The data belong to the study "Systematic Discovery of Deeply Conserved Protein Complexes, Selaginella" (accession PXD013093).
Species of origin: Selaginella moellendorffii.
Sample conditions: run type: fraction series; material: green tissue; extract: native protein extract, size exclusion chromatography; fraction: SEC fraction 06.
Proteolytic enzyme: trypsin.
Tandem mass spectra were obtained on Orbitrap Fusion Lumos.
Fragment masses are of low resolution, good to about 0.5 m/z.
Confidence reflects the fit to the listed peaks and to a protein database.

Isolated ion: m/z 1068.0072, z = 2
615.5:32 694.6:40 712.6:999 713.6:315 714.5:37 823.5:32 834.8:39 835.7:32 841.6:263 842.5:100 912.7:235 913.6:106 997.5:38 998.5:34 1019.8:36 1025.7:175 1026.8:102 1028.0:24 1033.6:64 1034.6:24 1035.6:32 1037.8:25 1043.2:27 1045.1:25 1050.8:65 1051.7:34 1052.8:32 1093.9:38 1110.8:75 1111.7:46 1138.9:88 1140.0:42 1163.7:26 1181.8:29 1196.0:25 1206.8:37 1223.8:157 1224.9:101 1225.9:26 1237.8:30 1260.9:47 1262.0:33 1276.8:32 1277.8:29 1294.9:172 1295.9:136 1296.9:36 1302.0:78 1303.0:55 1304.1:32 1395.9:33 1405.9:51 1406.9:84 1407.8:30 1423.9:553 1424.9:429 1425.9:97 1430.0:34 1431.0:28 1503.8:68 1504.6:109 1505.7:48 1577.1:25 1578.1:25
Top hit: WDQEFQYLLAEPPVEDR
Match confidence: 99%
Theoretical neutral mass: 2134.0007 Da; Backbone bonds with an ion: 9 of 16
Peak identities:
ion	m/z
y5	615.5
y6-H2O	694.6
y6	712.6
y6 M+1	713.6
y7-H2O	823.5
y7	841.6
y7 M+1	842.5
y8	912.7
y8 M+1	913.6
b7	997.5
y9	1025.7
y9 M+1	1026.8
b8	1110.8
b8 M+1	1111.7
y10	1138.9
y10 M+1	1140.0
b9-NH3	1206.8
b9	1223.8
b9 M+1	1224.9
b10-H2O	1276.8
b10	1294.9
b10 M+1	1295.9
y11	1302.0
y11 M+1	1303.0
b11-H2O	1405.9
b11-NH3	1406.9
b11-NH3 M+1	1407.8
b11	1423.9
b11 M+1	1424.9
y12	1430.0
y12 M+1	1431.0
y13	1577.1
y13 M+1	1578.1